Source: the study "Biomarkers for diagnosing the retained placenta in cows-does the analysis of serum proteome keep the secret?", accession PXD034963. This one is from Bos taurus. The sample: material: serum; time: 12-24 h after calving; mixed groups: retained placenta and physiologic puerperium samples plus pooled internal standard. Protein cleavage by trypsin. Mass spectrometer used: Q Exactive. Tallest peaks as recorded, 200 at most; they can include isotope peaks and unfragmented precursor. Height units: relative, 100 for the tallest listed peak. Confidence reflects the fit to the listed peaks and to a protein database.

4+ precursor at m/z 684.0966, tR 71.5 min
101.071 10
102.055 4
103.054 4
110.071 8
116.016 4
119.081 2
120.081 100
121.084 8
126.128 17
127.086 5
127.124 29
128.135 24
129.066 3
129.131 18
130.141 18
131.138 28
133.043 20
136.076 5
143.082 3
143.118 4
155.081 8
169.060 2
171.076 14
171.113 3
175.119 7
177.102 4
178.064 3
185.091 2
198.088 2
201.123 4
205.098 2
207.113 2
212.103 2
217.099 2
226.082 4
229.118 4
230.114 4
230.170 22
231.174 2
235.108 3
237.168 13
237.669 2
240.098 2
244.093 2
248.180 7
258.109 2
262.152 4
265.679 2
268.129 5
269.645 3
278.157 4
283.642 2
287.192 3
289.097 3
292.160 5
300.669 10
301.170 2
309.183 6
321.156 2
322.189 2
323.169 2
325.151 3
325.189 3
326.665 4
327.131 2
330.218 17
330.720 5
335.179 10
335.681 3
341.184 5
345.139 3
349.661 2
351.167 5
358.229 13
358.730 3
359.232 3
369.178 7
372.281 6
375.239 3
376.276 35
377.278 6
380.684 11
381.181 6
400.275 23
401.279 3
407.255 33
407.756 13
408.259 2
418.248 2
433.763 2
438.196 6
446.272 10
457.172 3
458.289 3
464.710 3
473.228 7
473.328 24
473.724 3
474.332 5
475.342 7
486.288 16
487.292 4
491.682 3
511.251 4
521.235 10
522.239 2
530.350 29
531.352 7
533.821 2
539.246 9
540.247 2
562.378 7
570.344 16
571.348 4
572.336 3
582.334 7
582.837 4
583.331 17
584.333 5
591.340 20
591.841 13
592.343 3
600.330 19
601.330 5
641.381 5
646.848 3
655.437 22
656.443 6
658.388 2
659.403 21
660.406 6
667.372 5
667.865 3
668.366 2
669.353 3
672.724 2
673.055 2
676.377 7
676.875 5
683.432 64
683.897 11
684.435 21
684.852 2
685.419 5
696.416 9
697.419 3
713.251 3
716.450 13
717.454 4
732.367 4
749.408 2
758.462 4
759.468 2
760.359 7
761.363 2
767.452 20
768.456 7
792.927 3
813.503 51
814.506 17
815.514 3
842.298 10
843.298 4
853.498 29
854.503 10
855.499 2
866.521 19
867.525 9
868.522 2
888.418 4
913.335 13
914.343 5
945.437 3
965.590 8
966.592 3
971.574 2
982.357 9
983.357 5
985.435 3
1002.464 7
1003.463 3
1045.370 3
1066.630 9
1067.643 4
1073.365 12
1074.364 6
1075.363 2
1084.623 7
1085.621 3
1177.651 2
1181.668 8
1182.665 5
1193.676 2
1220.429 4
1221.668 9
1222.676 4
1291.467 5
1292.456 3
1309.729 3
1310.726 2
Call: (+229.16)-QQNC(+57.02)QGGFSSTQDTVVALHALSR, 99%
PTMs: a TMT 6/10/11-plex tag on the N-terminus and carbamidomethylation on C4
Formula: C111[13C]4H186N35[15N]O39S
Calculated mass: 2732.3503 Da
Mass error: +2.6 ppm
Explained intensity: 39%
Organism: Bos taurus
Observed mass: 2732.357 Da
Residues whose order the peaks leave open: S10-T11
Annotated peaks: 101.071: Q immonium; 110.071: H immonium; 120.081: F immonium; 121.084: F immonium isotope; 126.128: tag reporter; 127.124: tag reporter; 128.135: tag reporter; 129.131: tag reporter; 130.141: tag reporter; 131.138: tag reporter; 133.043: C(cam) immonium; 175.119: y1+; 230.170: intact tag; 231.174: intact tag isotope; 262.152: y2+; 322.189: int. ALH; 327.131: int. TQD-H2O; 345.139: int. TQD; 358.229: b1+; 359.232: b1+ isotope; 375.239: y3+; 433.763: y8++; 446.272: y4+; 458.289: a2+; 486.288: b2+; 487.292: b2+ isotope; 533.821: y10++; 572.336: a3+; 582.334: y11-H2O++; 582.837: y11-H2O++ isotope; 583.331: y5+; 584.333: y5+ isotope; 591.340: y11++; 591.841: y11++ isotope; 592.343: y11++ 2nd isotope; 600.330: b3+; 601.330: b3+ isotope; 646.848: y12-NH3++; 696.416: y6+; 697.419: y6+ isotope; 732.367: a4+; 749.408: y14++; 760.359: b4+; 761.363: b4+ isotope; 767.452: y7+; 768.456: y7+ isotope; 792.927: y15++; 866.521: y8+; 867.525: y8+ isotope; 868.522: y8+ 2nd isotope; 888.418: b5+; 945.437: b6+; 965.590: y9+; 966.592: y9+ isotope; 985.435: b7-NH3+; 1002.464: b7+; 1003.463: b7+ isotope; 1066.630: y10+; 1067.643: y10+ isotope; 1181.668: y11+; 1182.665: y11+ isotope; 1309.729: y12+; 1310.726: y12+ isotope